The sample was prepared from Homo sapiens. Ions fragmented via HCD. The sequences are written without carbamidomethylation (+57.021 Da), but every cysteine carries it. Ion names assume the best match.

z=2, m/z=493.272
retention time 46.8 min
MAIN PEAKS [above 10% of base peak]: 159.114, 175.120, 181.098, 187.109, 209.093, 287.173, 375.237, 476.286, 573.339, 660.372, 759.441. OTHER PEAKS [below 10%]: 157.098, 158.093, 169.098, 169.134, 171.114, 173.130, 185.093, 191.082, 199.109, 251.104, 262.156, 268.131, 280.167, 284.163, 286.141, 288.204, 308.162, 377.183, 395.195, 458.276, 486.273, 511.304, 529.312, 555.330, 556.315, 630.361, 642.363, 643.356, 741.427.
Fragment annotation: y1 at 175.120, y2 at 288.204, y3 at 375.237, y4 at 476.286, y5 at 573.339, y5^2 at 287.173, y6 at 660.372, y7 at 759.441, y1-NH3 at 158.093, y4-H2O at 458.276, y5-H2O at 555.330, y5-NH3 at 556.315, y6-H2O at 642.363, y7-H2O at 741.427, b2-H2O at 209.093, b3-H2O at 308.162, b4-H2O at 395.195, a2 at 199.109, internal SP-CO at 157.098, internal VS-CO at 159.114, internal VS-H2O at 169.098, internal SP at 185.093, internal VS at 187.109, internal SPT-H2O at 268.131, internal PVS at 284.163, internal SPT at 286.141
Possible peptides:
1. EPVSPTSLR (99%)
Modifications: none
Chemical formula: C42H72N12O15
Cleavages seen: 7 of 8
Species: Homo sapiens
Measured neutral mass: 984.529 Da
Residues whose order the peaks leave open: E1-P2